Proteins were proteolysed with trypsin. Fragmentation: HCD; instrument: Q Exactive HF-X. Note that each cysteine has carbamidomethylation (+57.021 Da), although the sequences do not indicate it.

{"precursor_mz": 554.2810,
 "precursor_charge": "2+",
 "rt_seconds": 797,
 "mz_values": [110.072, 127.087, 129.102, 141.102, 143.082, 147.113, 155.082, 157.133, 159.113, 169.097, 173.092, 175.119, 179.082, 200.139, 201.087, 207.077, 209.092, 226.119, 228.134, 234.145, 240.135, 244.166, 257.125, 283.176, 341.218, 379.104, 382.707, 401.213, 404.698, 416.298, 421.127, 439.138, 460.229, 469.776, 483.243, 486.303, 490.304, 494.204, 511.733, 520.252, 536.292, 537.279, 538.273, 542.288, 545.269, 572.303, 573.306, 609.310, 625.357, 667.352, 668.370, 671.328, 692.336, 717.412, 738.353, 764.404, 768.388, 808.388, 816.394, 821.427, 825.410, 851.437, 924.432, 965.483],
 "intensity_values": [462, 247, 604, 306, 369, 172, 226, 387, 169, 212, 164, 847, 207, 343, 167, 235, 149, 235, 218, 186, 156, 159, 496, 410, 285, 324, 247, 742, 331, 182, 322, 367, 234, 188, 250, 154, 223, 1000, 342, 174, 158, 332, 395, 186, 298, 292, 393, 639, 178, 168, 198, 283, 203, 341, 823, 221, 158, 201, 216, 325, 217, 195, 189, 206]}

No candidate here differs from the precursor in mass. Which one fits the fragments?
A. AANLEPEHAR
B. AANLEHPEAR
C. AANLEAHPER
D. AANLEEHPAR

C, which is AANLEAHPER. Compare the matched b and y ions: 8 for A, 8 for B, 10 for C and 8 for D.

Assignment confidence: near certain
Assignments:
110.07  immonium H
143.08  b2
175.12  y1
257.13  b3
401.21  y3
483.24  y8++
538.27  y4
609.31  y5
738.35  y6
851.44  y7
965.48  y8